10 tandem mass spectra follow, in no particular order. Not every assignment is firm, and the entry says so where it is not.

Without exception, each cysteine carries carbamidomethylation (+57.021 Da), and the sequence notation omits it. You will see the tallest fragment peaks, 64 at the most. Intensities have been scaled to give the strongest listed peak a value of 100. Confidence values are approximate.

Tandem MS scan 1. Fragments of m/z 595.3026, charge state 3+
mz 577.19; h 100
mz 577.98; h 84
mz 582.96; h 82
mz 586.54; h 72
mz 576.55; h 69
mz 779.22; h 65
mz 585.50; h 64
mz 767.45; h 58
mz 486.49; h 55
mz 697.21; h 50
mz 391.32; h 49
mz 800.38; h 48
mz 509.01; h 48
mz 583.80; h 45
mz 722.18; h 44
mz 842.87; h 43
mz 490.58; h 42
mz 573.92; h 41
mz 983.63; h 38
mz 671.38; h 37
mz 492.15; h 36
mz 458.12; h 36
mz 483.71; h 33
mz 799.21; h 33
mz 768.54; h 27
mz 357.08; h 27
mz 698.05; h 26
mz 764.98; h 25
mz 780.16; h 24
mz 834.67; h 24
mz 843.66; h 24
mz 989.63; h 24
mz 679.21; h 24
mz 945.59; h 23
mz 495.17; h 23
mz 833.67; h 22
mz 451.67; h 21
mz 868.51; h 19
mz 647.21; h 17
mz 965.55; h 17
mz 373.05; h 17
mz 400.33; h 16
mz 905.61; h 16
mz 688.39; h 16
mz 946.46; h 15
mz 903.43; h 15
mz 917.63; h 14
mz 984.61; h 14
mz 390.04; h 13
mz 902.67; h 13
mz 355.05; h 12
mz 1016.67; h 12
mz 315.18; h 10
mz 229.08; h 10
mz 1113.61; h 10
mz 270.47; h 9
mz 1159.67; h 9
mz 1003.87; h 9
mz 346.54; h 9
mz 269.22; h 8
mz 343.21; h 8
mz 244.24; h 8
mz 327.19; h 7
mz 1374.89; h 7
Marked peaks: y3 391.32; y4 490.58; y6 767.45; y7 868.51; y8 983.63; y8²⁺ 492.15; y13²⁺ 799.21; y14²⁺ 842.87; b3 315.18; b7 800.38; b8²⁺ 458.12; b9 1016.67; b9²⁺ 509.01; b11²⁺ 647.21; b12²⁺ 697.21; y8-H2O 965.55; y14-H2O²⁺ 833.67; b6-H2O²⁺ 327.19; b12-H2O 1374.89; y6 isotope 768.54; y8 isotope 984.61
Peptide: VSKQDLEDTYNVPFK as its M+1 isotope [almost certain]
Cleavages seen: 8 of 14; Measured neutral mass: 1782.886 Da (M+1 peak)

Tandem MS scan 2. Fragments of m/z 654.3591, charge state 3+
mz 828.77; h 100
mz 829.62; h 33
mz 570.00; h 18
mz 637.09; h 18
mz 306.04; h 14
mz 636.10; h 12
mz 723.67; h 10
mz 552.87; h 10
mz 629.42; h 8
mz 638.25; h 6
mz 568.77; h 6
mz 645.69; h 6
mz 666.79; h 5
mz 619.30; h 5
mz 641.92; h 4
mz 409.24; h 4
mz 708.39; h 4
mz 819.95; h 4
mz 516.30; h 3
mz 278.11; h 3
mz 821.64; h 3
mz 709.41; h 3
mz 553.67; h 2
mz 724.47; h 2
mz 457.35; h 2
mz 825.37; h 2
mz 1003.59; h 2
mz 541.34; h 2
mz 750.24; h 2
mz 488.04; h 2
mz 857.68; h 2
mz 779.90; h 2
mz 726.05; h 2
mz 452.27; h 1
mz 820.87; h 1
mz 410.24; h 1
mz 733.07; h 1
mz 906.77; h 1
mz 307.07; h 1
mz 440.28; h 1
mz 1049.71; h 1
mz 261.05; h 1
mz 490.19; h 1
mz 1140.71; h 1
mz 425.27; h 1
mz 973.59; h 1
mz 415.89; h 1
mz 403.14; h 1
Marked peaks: y3 409.24; y6 708.39; y7 821.64; y12²⁺ 666.79; y13²⁺ 723.67; y15²⁺ 828.77; y15³⁺ 552.87; b2 306.04; b4 516.30; b8²⁺ 457.35; a2 278.11; y3 isotope 410.24
Peptide: SW[Dioxidation]PIIGNLNLIGELPHR [highly likely]
Cleavages seen: 7 of 16; Measured neutral mass: 1960.055 Da

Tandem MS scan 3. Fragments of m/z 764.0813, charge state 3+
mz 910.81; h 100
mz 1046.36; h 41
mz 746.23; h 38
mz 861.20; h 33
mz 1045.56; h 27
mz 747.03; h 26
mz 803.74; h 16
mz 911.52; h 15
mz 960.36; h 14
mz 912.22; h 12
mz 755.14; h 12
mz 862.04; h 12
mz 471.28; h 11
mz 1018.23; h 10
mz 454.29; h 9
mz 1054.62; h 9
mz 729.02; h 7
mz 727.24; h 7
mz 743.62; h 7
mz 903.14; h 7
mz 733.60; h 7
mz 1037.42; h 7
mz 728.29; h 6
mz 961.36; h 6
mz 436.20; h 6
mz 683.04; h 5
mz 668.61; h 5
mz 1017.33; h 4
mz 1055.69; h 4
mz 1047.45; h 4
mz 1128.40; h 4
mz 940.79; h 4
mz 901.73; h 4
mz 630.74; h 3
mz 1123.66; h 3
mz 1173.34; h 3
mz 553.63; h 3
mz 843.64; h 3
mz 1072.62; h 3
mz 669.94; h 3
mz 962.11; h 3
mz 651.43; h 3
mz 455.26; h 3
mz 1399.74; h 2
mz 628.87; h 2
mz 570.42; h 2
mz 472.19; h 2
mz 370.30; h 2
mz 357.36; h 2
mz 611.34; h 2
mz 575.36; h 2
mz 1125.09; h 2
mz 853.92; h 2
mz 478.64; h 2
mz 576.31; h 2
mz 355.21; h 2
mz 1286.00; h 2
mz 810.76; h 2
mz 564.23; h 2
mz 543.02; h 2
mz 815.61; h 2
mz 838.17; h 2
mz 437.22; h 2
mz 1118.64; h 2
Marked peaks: none made
Peptide: not identified
Measured neutral mass: 2289.222 Da

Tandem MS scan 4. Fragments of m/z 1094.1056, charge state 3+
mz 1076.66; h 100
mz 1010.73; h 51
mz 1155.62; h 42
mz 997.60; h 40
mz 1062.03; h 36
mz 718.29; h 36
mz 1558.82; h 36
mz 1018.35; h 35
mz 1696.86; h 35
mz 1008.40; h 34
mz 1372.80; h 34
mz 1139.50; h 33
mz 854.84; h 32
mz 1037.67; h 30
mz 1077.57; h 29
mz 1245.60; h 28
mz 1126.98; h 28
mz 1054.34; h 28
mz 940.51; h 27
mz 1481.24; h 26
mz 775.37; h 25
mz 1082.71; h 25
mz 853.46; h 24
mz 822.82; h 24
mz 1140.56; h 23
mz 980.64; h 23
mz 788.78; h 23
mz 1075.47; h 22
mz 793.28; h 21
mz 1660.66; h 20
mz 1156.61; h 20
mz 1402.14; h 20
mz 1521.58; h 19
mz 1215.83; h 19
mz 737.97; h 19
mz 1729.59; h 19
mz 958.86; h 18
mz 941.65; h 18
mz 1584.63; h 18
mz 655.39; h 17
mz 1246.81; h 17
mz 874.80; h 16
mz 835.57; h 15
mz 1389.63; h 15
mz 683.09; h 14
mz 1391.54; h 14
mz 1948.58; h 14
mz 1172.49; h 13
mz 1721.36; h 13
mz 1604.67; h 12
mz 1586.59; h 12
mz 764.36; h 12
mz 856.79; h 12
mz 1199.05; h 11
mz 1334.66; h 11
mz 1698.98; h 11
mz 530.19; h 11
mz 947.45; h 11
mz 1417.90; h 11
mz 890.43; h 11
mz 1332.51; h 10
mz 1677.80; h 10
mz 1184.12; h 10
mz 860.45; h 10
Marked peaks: none made
Peptide: unidentified
Measured neutral mass: 3279.295 Da

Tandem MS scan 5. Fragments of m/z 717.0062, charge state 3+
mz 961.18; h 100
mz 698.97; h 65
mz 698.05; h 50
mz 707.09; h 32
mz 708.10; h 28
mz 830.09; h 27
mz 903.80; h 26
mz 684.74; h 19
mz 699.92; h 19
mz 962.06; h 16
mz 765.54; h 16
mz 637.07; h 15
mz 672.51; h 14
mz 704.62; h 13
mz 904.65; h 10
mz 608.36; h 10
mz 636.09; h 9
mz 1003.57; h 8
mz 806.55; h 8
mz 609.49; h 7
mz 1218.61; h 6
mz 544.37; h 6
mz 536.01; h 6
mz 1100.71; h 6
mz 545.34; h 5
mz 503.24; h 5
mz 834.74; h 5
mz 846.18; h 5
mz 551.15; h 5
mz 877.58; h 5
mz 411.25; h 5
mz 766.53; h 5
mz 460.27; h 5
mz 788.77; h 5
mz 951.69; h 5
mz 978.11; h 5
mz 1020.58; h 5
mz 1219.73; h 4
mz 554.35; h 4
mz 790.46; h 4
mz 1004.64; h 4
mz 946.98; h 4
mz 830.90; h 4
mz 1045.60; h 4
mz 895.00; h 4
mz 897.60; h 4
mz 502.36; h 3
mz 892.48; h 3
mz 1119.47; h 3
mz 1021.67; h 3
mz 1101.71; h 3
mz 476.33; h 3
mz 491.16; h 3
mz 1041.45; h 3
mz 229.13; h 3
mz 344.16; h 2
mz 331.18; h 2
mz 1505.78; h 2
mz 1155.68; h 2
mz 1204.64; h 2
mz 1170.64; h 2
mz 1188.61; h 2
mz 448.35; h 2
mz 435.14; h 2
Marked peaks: y5 502.36; y11 1100.71; y11²⁺ 551.15; y12²⁺ 608.36; y13²⁺ 637.07; y14²⁺ 672.51; y16²⁺ 765.54; y17²⁺ 830.09; y18²⁺ 903.80; y19²⁺ 961.18; b2 229.13; b3 344.16; b4 491.16; y9-H2O 897.60; y15-H2O²⁺ 698.97; y11 isotope 1101.71
Peptide: DLDFEDAAGN[Deamidated]GKGDQIGAINK [more likely than not]; DLDFEDAAGNGKGDQIGAIN[Deamidated]K [less likely]
Measured neutral mass: 2147.997 Da

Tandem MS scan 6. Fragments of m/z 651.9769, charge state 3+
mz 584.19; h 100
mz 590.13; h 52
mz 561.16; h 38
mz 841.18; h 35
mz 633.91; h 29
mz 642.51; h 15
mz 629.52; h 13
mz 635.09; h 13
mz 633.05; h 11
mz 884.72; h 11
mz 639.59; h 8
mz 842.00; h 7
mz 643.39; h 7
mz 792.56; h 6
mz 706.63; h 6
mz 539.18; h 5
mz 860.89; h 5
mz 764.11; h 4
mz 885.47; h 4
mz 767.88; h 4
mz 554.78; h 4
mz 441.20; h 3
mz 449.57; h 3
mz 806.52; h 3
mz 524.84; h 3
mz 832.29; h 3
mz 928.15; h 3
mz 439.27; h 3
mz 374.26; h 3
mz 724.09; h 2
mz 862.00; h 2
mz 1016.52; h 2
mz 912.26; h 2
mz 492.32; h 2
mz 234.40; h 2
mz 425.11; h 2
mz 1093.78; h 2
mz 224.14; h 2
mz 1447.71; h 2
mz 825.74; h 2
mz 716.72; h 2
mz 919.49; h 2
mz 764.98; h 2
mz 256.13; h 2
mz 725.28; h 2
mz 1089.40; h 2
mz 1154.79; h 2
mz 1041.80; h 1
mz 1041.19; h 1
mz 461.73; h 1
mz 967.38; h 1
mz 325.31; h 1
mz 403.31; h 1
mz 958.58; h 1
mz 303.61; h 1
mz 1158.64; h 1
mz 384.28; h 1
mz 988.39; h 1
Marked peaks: y13²⁺ 706.63; y14²⁺ 764.11; y15²⁺ 792.56; y16²⁺ 841.18; y16³⁺ 561.16; y17²⁺ 884.72; y17³⁺ 590.13; y18²⁺ 928.15; b17²⁺ 860.89; y17-H2O³⁺ 584.19
Peptide: VSSPGDSPN[Deamidated]TDGIHLQNSK [more likely than not]; VSSPGDSPNTDGIHLQN[Deamidated]SK [less likely]; VSSPGDSPNTDGIHLQ[Deamidated]NSK [less likely]
Measured neutral mass: 1952.909 Da

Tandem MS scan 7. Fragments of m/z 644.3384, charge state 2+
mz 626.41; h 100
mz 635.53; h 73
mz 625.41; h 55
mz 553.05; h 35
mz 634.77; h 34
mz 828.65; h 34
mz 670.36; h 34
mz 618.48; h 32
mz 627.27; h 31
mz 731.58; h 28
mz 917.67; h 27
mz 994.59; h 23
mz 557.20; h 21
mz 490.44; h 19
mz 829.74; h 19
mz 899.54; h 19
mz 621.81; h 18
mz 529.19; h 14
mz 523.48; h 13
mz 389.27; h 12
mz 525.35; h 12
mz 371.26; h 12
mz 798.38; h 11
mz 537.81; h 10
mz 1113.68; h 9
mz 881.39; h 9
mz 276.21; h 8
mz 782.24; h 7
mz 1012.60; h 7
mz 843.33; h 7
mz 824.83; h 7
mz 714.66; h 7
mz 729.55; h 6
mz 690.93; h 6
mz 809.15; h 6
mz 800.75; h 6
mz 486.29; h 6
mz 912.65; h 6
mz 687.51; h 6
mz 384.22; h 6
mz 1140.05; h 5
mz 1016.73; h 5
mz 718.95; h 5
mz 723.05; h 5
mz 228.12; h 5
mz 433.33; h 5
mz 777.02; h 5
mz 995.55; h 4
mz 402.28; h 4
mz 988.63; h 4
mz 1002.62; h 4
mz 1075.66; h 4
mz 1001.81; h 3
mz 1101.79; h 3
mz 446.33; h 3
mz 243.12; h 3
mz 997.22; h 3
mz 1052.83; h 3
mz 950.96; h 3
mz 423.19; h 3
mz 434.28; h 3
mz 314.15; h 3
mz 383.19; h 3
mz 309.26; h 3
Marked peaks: y2 276.21; y3 389.27; y4 490.44; y5 618.48; y6 731.58; y7 917.67; y8²⁺ 523.48; b2 243.12; b3 371.26; b4 557.20; b5 670.36; b6 798.38; b7 899.54; b8 1012.60; b9 1113.68; b8-H2O 994.59; precursor-H2O²⁺ 635.53
Peptide: [Formyl]-DVQWLQTITR [highly likely]
Cleavages seen: 8 of 9; Measured neutral mass: 1286.662 Da

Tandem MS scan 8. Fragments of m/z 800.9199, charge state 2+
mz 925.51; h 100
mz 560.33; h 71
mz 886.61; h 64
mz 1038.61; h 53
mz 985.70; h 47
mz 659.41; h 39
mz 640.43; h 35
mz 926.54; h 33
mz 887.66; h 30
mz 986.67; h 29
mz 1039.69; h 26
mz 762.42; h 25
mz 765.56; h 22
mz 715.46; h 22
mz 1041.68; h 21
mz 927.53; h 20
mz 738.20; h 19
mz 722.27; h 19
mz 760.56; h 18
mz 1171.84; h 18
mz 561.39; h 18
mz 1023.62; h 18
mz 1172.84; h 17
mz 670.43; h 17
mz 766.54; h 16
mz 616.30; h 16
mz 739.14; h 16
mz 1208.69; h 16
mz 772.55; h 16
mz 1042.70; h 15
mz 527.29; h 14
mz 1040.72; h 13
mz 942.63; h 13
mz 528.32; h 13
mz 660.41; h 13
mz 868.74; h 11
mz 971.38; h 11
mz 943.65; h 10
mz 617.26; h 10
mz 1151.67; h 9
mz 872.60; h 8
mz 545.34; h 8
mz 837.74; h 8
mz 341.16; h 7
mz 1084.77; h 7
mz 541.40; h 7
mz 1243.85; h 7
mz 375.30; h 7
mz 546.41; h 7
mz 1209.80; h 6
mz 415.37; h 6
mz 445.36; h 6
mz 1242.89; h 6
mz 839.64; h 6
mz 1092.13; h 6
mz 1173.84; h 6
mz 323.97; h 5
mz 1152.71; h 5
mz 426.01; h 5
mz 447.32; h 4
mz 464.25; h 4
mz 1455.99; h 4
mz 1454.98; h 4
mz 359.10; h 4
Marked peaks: y4 445.36; y5 560.33; y6 659.41; y7 772.55; y8 886.61; y9 985.70; y10 1171.84; y11 1242.89; y13²⁺ 722.27; y14²⁺ 765.56; b6 616.30; b7 715.46; b9 942.63; b10 1041.68; b14 1454.98; b4-H2O 341.16; b9-NH3 925.51; b10-H2O 1023.62; y5 isotope 561.39; y6 isotope 660.41; y8 isotope 887.66; b9-NH3 isotope 926.54; b9 isotope 943.65; y9 isotope 986.67; b10 isotope 1042.70; b14 isotope 1455.99
Peptide: ASAEAWVNLVN[Deamidated]GIQK [highly likely]
Cleavages seen: 11 of 14; Measured neutral mass: 1599.825 Da

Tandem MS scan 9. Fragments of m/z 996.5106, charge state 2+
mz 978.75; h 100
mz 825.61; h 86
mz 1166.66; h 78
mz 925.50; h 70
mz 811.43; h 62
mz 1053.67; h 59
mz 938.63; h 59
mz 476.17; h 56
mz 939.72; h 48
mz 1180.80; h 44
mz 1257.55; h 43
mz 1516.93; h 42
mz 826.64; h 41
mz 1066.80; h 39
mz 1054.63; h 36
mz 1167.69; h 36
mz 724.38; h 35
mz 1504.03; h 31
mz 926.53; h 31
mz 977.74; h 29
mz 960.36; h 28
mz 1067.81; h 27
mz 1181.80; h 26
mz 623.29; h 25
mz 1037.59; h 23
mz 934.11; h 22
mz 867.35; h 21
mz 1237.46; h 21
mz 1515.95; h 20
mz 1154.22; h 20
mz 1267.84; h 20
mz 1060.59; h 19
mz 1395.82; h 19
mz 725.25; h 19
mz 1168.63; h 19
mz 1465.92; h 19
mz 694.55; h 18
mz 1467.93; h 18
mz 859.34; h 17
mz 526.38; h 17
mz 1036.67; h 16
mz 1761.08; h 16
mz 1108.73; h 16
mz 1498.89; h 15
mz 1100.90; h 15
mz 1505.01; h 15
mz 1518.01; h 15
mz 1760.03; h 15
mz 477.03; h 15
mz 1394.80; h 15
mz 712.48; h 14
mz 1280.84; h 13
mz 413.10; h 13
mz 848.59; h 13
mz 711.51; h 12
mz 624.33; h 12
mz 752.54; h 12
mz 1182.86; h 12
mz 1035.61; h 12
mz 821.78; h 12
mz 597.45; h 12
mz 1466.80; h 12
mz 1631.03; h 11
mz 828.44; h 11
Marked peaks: y4 476.17; y5 623.29; y6 724.38; y7 811.43; y8 925.50; y9 1053.67; y10 1166.66; y12 1394.80; y13 1465.92; b5 526.38; b6 597.45; b7 712.48; b8 825.61; b9 938.63; b10 1066.80; b11 1180.80; b12 1267.84; b14 1515.95; b15 1631.03; b16 1760.03; y9-H2O 1035.61; b7-H2O 694.55; b14-NH3 1498.89; y4 isotope 477.03; y5 isotope 624.33; y6 isotope 725.25; b8 isotope 826.64; y8 isotope 926.53; y9 isotope 1054.63; b10 isotope 1067.81; y10 isotope 1167.69; b11 isotope 1181.80; y13 isotope 1466.80; b16 isotope 1761.08
Peptide: ALDILADILQNSTFDEGR as its M+1 isotope [almost certain]
Cleavages seen: 12 of 17; Measured neutral mass: 1991.007 Da (M+1 peak)

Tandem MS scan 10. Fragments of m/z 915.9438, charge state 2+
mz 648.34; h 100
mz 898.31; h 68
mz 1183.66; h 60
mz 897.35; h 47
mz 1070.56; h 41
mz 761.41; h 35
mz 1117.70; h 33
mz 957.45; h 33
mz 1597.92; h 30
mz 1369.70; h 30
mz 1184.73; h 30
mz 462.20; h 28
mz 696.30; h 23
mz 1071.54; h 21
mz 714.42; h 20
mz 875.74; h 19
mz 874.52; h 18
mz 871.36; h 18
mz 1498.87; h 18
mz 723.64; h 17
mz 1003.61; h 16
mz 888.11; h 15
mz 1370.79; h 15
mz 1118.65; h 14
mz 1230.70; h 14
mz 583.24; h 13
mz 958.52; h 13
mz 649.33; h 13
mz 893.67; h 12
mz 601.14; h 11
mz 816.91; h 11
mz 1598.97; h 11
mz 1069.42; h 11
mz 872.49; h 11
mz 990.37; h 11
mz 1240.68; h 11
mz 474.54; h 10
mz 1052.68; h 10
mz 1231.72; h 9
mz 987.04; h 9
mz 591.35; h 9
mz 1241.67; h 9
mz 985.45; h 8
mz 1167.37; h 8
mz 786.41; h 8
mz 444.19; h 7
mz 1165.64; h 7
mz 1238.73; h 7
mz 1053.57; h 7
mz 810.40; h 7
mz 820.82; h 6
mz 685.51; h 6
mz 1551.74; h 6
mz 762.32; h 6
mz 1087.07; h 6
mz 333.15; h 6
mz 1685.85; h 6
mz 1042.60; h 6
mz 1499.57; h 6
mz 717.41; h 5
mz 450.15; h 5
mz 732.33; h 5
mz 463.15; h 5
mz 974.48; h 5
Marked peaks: y3 333.15; y4 462.20; y5 591.35; y6 648.34; y7 761.41; y8 874.52; y9 1003.61; y10 1117.70; y11 1230.70; b6 714.42; b8 957.45; b9 1070.56; b10 1183.66; b11 1240.68; b12 1369.70; b13 1498.87; b14 1597.92; y4-H2O 444.19; b5-H2O 583.24; b6-H2O 696.30; b7-H2O 810.40; b10-H2O 1165.64; a9 1042.60; y4 isotope 463.15; y6 isotope 649.33; y7 isotope 762.32; b8 isotope 958.52; b9 isotope 1071.54; y10 isotope 1118.65; b10 isotope 1184.73; y11 isotope 1231.72; b11 isotope 1241.67; b12 isotope 1370.79; b14 isotope 1598.97
Peptide: CLEN[Ammonia-loss]TLNELLGEEVSK [more likely than not]
Measured neutral mass: 1829.873 Da

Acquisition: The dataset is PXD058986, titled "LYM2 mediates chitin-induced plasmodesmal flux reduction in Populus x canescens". Species of origin: Populus tremula x Populus alba. The study asks whether poplar LYM2 paralogs and PcLYM2-2 splice variants are made as proteins and bind chitin. Leaf protein extracts of soil-grown grey poplar were enriched on chitin magnetic beads, and the pull-downs were separated by SDS-PAGE, digested in-gel and analysed by LC-MS/MS; there is no control group. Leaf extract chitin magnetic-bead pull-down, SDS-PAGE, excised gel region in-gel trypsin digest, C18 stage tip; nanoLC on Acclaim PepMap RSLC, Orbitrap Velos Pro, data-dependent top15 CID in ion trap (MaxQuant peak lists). The digest was prepared with trypsin. For these measurements the instrument was LTQ Orbitrap Velos. Low-resolution MS/MS; allow 0.5 m/z on fragment masses.